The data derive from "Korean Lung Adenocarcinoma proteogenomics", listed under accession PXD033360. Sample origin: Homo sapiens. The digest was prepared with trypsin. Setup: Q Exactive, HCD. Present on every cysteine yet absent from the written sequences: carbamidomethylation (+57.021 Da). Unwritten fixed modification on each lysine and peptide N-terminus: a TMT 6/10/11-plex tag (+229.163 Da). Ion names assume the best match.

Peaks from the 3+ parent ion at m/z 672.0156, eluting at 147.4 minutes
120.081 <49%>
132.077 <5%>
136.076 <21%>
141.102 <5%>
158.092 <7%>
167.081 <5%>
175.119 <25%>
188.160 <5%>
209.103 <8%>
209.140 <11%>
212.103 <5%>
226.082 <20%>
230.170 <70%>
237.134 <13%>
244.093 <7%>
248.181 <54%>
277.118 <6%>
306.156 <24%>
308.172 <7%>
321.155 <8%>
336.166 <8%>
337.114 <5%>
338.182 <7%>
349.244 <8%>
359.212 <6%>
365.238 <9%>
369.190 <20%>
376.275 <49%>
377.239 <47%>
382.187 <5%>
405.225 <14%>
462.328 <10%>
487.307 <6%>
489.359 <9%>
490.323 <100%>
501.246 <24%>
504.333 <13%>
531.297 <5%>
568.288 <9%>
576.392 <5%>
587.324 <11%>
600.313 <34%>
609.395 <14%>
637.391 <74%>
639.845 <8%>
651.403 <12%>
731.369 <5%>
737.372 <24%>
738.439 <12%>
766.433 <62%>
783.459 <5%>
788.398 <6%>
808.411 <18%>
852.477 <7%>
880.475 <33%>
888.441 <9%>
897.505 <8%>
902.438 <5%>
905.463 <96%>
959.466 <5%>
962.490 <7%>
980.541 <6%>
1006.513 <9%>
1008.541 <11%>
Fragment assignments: [(120.081, "imm F"), (136.076, "imm Y"), (158.092, "y1-NH3"), (175.119, "y1"), (209.103, "internal-AH"), (209.140, "internal-HV-CO"), (226.082, "internal-EN-H2O"), (230.170, "intact tag"), (237.134, "internal-HV"), (244.093, "internal-EN"), (277.118, "internal-FE"), (306.156, "internal-PAH"), (308.172, "internal-AHV"), (321.155, "y2-NH3"), (338.182, "y2"), (349.244, "a1"), (369.190, "y5++"), (377.239, "b1"), (405.225, "internal-PAHV"), (462.328, "a2"), (490.323, "b2"), (501.246, "y3"), (568.288, "internal-PAHVY"), (600.313, "y4"), (609.395, "a3"), (637.391, "b3"), (737.372, "y5"), (738.439, "a4"), (766.433, "b4"), (808.411, "y6"), (852.477, "a5"), (880.475, "b5"), (888.441, "y7-NH3"), (905.463, "y7"), (980.541, "a6"), (1006.513, "y8"), (1008.541, "b6")]
Possible identities:
- FLFENQTPAHVYYR, confident
Modifications: only the fixed ones
Formula: C93[13C]4H137N22[15N]O24
Explained intensity: 77%
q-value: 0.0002
Source protein: U2 snRNP-associated SURP motif-containing protein (U2SURP, O15042)
Position in protein: 461-474
Neutral mass: 2013.025 Da
Residues the ladder does not order: none